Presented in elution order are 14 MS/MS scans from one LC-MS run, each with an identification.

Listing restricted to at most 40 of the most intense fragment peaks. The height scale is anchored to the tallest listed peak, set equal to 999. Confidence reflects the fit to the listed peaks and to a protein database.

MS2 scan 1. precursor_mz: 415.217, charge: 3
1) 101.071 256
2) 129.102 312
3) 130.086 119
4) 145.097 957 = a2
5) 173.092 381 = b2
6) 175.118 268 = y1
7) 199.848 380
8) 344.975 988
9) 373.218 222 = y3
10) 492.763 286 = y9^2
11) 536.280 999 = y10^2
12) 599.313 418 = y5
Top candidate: TASATGRPEPTR [90%]
Theoretical neutral mass: 1242.6317 Da
Stretches of unproven order: T1-A2, A4-R7, P8-E9, P10-T11

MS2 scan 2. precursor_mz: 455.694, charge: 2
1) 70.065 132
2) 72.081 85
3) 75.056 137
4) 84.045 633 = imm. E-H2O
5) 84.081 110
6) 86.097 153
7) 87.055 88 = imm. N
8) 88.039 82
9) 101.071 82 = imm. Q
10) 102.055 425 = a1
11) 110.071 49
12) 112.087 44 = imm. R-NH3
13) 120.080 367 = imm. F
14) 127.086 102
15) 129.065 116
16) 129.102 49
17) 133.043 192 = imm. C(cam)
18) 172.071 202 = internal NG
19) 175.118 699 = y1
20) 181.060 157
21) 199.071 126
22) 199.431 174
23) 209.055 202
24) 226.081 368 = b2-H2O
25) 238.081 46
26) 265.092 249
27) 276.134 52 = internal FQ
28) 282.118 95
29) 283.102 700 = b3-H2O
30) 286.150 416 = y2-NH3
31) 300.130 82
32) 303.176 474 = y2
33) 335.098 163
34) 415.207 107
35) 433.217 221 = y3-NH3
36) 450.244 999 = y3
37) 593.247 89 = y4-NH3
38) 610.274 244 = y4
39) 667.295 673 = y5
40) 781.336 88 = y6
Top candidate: ENGC[+57.0215]FQR [99%]
Theoretical neutral mass: 909.3763 Da
Stretches of unproven order: none

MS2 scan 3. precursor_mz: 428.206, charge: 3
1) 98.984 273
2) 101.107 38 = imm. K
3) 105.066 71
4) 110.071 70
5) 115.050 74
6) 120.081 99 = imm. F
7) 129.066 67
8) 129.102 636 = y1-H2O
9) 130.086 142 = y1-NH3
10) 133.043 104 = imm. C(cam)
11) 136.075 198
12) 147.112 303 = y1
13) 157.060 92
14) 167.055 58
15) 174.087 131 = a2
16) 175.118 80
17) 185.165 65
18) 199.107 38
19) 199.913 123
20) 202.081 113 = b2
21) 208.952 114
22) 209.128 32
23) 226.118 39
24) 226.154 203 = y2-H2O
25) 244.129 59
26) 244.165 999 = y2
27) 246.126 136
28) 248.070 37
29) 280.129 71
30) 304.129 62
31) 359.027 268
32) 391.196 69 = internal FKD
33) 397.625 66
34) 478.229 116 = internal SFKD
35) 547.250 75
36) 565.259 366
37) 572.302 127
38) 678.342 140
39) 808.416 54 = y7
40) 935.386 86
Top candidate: NSC[+57.0215]ISSFKDPK [90%]
Theoretical neutral mass: 1281.6023 Da
Stretches of unproven order: N1-S2, C3-I4, S5-D9

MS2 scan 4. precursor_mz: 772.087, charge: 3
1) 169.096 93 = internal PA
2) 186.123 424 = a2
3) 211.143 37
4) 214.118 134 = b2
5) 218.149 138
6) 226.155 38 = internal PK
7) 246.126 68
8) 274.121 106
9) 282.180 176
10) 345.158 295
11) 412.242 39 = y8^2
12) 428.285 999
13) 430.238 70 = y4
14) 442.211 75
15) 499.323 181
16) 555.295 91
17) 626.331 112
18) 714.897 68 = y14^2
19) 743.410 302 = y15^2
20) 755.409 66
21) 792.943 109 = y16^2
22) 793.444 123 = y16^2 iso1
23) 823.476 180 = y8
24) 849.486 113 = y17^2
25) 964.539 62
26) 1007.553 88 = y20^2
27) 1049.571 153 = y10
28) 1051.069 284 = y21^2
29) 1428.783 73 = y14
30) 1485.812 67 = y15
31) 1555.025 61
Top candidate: NVSSTQIVGPGPKPEPPAKPASR [90%]
Theoretical neutral mass: 2313.2441 Da
Stretches of unproven order: N1-V2, S4-Q6, P10-K13, P14-E15, P16-K19, P20-R23

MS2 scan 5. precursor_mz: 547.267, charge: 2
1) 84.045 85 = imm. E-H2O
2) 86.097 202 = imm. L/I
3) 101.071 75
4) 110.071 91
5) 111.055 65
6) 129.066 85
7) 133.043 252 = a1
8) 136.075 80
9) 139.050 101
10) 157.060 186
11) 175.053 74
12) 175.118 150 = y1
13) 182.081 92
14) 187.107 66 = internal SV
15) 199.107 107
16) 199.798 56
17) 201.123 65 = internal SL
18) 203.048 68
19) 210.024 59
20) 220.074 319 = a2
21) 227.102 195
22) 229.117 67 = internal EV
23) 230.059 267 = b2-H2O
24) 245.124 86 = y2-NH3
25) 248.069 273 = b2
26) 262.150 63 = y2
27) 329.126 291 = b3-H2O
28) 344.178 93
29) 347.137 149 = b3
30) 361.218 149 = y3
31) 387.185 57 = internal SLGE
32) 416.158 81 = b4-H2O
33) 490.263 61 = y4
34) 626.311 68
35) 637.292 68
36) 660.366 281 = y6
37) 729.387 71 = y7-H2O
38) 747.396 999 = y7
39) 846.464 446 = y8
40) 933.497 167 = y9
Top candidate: C[+57.0215]SVSLGEVSR [99%]
Theoretical neutral mass: 1092.5234 Da
Stretches of unproven order: L5-G6

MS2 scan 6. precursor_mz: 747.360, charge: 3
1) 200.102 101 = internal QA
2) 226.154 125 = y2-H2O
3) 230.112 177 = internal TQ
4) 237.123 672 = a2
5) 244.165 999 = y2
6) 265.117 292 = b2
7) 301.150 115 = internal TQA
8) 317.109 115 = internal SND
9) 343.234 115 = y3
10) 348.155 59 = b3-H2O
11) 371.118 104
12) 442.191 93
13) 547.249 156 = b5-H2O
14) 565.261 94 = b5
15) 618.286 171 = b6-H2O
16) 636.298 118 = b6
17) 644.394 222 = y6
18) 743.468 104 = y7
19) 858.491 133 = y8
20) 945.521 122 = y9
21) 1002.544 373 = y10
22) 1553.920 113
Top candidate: TYTQAASNDSAQGSDVSLTVPK [90%]
Theoretical neutral mass: 2239.0604 Da
Stretches of unproven order: T1-Y2, T3-A5, S7-Q12, S17-T19, P21-K22

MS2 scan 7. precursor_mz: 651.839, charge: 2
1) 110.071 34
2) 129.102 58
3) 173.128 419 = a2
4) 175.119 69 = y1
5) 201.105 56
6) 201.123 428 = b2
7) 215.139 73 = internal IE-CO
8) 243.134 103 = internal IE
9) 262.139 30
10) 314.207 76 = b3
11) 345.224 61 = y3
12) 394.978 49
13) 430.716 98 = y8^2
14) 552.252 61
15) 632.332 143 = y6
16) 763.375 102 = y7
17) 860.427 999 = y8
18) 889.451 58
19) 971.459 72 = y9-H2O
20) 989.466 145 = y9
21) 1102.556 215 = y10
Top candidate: TVIEPMASEGLR [99%]
Theoretical neutral mass: 1301.6649 Da
Stretches of unproven order: T1-V2, A7-E9, G10-L11

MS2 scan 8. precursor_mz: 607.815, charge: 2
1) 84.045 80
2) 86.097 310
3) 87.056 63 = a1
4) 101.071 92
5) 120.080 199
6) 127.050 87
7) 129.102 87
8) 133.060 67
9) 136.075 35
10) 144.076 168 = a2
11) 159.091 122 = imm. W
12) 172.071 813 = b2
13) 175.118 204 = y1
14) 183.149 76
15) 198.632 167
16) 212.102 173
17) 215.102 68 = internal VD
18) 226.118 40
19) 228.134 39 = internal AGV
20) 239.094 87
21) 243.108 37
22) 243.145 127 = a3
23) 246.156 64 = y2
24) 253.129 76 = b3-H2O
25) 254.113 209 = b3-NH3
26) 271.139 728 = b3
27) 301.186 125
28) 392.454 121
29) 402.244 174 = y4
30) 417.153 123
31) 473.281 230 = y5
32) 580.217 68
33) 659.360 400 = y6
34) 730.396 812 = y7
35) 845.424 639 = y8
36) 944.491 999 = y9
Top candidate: NGVVDAWAGVAR [99%]
Theoretical neutral mass: 1213.6204 Da
Stretches of unproven order: N1-G2, G9-V10

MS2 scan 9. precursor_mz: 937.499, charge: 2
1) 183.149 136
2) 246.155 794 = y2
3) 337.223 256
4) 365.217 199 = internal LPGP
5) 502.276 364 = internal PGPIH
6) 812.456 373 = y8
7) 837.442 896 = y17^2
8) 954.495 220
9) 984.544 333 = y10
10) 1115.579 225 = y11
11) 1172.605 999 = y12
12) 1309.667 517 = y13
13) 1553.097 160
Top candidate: SLPGPIHGMATPLAGIDAR [90%]
Theoretical neutral mass: 1872.9880 Da
Stretches of unproven order: S1-L2, P3-I6, A10-T11, P12-D17, A18-R19

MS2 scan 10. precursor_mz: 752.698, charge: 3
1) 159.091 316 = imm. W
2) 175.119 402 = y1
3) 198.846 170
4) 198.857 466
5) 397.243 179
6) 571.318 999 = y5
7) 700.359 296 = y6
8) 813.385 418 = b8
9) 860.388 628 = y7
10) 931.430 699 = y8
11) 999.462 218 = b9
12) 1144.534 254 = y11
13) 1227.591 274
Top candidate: FSDVAHGVWIGGVAC[+57.0215]EPLADR [90%]
Theoretical neutral mass: 2255.0793 Da
Stretches of unproven order: F1-V8, G11-V13, P17-D20

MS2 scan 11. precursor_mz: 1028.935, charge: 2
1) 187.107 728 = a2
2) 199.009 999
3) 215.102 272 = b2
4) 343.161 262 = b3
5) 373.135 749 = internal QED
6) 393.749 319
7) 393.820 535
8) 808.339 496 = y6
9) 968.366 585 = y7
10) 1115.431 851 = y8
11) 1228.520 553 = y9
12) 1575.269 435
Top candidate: DVQEDIELFC[+57.0215]YSNC[+57.0215]HK [90%]
Theoretical neutral mass: 2055.8666 Da
Stretches of unproven order: D1-V2, E4-E7, Y11-K16

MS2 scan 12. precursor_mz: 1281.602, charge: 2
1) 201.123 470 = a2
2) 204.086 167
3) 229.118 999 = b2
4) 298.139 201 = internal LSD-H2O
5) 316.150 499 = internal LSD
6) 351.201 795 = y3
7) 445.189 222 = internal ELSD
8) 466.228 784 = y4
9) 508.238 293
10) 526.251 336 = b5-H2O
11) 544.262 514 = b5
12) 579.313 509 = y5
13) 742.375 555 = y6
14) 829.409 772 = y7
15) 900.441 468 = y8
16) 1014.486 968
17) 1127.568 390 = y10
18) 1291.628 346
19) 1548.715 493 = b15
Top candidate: VELSDINGDAGSNYINASYIDGFK [90%]
Theoretical neutral mass: 2561.1922 Da
Stretches of unproven order: V1-E2, L3-D5, I6-Y14, G22-K24

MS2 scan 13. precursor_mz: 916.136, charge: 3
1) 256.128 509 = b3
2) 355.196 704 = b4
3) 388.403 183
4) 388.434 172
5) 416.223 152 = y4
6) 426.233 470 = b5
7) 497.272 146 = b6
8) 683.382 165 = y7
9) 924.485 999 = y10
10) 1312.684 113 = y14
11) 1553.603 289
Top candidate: [+42.0106]-AAAVAAPLAAGGEEAAATTSVPGSPGLPGSR [90%]
Theoretical neutral mass: 2745.3933 Da
Stretches of unproven order: A1-A3, P7-A17, T18-V21, P22-S24, P25-L27, P28-R31

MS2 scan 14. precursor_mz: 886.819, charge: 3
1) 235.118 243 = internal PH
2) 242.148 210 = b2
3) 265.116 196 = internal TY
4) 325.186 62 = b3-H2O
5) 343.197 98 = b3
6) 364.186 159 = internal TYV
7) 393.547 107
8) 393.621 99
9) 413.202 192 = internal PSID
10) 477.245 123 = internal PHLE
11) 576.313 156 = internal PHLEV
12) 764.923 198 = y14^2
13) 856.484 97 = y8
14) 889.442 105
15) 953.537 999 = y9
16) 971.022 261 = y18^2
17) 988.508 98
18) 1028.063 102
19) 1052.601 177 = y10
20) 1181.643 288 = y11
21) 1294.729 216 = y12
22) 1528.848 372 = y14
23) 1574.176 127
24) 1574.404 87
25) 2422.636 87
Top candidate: LQTYVLPSIDPHLEVPPIVEVGSR [90%]
Theoretical neutral mass: 2657.4429 Da
Stretches of unproven order: L1-Q2, Y4-L6, P7-D10, P11-H12, P17-R24

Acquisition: Source organism: Bos taurus. The study asks how infection with the parasite Theileria annulata changes the protein cargo of extracellular vesicles released by host cells. EV were isolated from a bovine lymphosarcoma cell line (BL20) and the same line infected in vitro with T. annulata (TBL20), with six biological replicates each, and compared by label-free proteomics. Experimental condition: strain: TBL20 (BL20 infected with Theileria annulata Hissar); material: extracellular vesicles from culture supernatant; treatment: Theileria annulata infection; time: 12 hours conditioning; medium: RPMI with 20% EV-depleted fetal calf serum; extract: ultracentrifugation EV pellet, tryptic digest. Proteins were subjected to digestion with trypsin. The experiment used Q Exactive as its mass spectrometer.